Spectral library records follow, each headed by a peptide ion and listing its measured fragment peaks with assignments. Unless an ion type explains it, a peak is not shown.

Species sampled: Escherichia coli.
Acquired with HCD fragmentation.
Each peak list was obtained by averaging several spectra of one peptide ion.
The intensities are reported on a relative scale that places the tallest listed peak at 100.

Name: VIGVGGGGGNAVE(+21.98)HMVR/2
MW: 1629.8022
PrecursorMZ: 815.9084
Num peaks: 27
110.071 54 H immonium
112.087 10 R-17 immonium
157.108 5 y1-18
158.092 12 y1-17
175.119 100 y1
185.165 53 a2
213.160 24 b2
257.160 5 y2-17
269.106 5 int(HM)
270.181 32 b3
274.188 9 y2
405.229 6 y3
525.263 5 y4-17
542.287 33 y4
613.797 17 b14(2+)
709.827 6 y15(2+)
766.377 5 y16(2+)
806.902 11 p-18(2+)
807.396 22 p-17(2+)
1061.537 26 a13
1089.532 46 b13
1226.593 6 b14
1245.545 16 y13-17
1262.573 5 y13
1401.628 16 y15-17
1428.704 23 a16
1456.707 5 b16
Assignment confidence: near certain, 99%